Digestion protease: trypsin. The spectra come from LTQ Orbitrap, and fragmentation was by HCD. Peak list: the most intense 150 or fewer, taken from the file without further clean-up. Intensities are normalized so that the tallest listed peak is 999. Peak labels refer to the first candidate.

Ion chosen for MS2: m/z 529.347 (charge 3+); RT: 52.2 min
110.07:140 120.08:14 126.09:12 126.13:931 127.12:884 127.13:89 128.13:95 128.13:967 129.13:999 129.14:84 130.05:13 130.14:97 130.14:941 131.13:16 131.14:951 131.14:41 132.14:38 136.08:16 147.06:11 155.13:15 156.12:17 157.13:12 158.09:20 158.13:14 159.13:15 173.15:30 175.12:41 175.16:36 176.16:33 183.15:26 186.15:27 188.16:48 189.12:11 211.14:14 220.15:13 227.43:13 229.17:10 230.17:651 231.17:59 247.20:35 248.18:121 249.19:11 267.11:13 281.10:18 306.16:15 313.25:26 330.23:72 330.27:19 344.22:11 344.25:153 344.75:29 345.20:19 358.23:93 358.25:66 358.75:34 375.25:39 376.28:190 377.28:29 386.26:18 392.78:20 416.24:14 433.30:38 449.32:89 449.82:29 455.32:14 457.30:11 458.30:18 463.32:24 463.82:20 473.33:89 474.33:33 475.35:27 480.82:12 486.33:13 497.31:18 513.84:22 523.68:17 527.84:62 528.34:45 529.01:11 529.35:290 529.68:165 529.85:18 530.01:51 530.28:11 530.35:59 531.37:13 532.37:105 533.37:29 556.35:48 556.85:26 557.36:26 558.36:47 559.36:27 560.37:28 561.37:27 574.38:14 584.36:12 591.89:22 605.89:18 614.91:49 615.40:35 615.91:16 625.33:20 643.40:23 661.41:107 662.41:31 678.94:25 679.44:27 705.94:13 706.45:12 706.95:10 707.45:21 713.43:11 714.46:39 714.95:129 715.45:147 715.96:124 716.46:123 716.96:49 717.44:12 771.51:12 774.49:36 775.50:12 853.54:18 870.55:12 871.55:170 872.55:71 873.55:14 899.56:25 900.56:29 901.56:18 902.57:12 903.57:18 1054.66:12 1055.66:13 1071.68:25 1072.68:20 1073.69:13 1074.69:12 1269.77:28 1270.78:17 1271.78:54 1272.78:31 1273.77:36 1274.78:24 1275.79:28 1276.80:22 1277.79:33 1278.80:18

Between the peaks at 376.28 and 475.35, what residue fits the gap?
They sit 99.07 apart, and that matches valine (V) (residue mass 99.07).

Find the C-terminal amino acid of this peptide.
Lysine, symbol K.

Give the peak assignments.
129.13 = tag reporter; 128.13 = tag reporter; 131.14 = tag reporter; 130.14 = tag reporter; 126.13 = tag reporter; 127.12 = tag reporter; 230.17 = tag ion; 529.35 = prec+++; 376.28 = y(1); 871.55 = y(6); 529.68 = prec+++ isotope; 661.41 = y(4); 532.37 = y(3); 130.14 = tag reporter; 128.13 = tag reporter; 358.23 = b(1); 127.13 = tag reporter; 129.14 = tag reporter; 330.23 = a(1); 872.55 = y(6) isotope; 358.25 = b(2)++; 530.35 = prec+++ 3rd isotope; 231.17 = tag ion isotope; 530.01 = prec+++ 2nd isotope; 614.91 = y(7)++; 556.35 = b(6)++; 131.14 = tag reporter; 132.14 = tag reporter isotope; 774.49 = y(5); 615.40 = y(7)++ isotope; 358.75 = b(2)++ isotope; 662.41 = y(4) isotope; 377.28 = y(1) isotope; 533.37 = y(3) isotope; 475.35 = y(2); 556.85 = b(6)++ isotope; 463.32 = b(4)++; 643.40 = y(4)-H2O; 463.82 = b(4)++ isotope; 853.54 = y(6)-H2O; 605.89 = b(7)++; 131.13 = tag reporter; 615.91 = y(7)++ 2nd isotope; 873.55 = y(6) 2nd isotope; 1055.66 = b(5) isotope; 775.50 = y(5) isotope; 1054.66 = b(5)

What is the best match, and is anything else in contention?
(tmt)-QK(tmt)PIEGVK(tmt)
Confidence: 0.99

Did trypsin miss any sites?
No site was missed.

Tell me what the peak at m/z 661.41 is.
Peak at m/z 661.41, assigned y(4): the last 4 residues (EGVK), charge 1+.

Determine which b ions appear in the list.
b1, b2, b4, b5, b6 and b7.

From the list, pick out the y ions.
y1, y2, y3, y4, y5, y6 and y7.